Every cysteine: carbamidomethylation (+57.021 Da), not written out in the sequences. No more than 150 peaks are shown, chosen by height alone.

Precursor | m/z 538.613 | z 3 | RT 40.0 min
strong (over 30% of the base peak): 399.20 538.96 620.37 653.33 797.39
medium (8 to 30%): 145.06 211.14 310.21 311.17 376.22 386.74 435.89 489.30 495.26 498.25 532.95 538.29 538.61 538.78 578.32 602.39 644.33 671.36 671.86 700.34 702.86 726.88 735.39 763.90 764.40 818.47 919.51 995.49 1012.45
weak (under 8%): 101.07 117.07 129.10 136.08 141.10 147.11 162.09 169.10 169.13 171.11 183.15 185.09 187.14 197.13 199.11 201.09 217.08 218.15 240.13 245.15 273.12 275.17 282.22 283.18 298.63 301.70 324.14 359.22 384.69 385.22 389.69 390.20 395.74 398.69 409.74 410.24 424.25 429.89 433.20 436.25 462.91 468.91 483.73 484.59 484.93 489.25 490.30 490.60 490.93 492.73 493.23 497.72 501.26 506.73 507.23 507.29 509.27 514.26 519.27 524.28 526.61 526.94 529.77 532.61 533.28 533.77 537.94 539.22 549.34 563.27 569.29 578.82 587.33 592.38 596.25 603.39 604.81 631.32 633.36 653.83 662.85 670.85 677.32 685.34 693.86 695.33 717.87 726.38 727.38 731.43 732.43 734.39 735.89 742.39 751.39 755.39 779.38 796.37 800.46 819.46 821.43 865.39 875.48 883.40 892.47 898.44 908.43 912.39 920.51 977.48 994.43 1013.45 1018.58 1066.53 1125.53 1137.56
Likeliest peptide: SGQWHVTSELLTGAK
Est. probability: 0.99
Formula: C71H112N20O23
What each peak is: 147.11 [y_1]; 218.15 [y_2]; 275.17 [y_3]; 376.22 [y_4]; 489.30 [y_5]; 245.15 [y_5^2+]; 602.39 [y_6]; 301.70 [y_6^2+]; 731.43 [y_7]; 919.51 [y_9]; 1018.58 [y_10]; 578.32 [y_11^2+]; 671.36 [y_12^2+]; 735.39 [y_13^2+]; 490.60 [y_13^3+]; 763.90 [y_14^2+]; 145.06 [b_2]; 273.12 [b_3]; 596.25 [b_5]; 298.63 [b_5^2+]; 695.33 [b_6]; 796.37 [b_7]; 398.69 [b_7^2+]; 883.40 [b_8]; 1012.45 [b_9]; 506.73 [b_9^2+]; 1125.53 [b_10]; 563.27 [b_10^2+]; 129.10 [y_1-18]; 662.85 [y_12-17^2+]; 726.38 [y_13-18^2+]; 726.88 [y_13-17^2+]; 755.39 [y_14-17^2+]; 389.69 [b_7-18^2+]; 865.39 [b_8-18]; 433.20 [b_8-18^2+]; 994.43 [b_9-18]; 497.72 [b_9-18^2+]; 117.07 [a_2]; 532.61 [precursor-18^3+]; 538.61 [precursor^3+]; 101.07 [immonium Q]; 490.30 [y_5 isotope]; 490.93 [y_13^3+ isotope]; 507.23 [b_9^2+ isotope]; 578.82 [y_11^2+ isotope]; 603.39 [y_6 isotope]; 671.86 [y_12^2+ isotope]; 727.38 [y_13-17^2+ isotope]; 732.43 [y_7 isotope]; 735.89 [y_13^2+ isotope]; 764.40 [y_14^2+ isotope]; 920.51 [y_9 isotope]; 1013.45 [b_9 isotope]
Probable second peptide in the scan: LPVPAAAPTPWETHK (3+, m/z 538.96): 211.14 [b_2]; 310.21 [b_3]; 385.22 [y_3]; 514.26 [y_4]; 549.34 [b_6]; 620.37 [b_7]; 700.34 [y_5]; 797.39 [y_6]; 898.44 [y_7]; 995.49 [y_8]; 1066.53 [y_9]; 1137.56 [y_10]

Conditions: Conditions of this sample: run type: standard. Fragmentation method: HCD. The peptides are synthetic standards.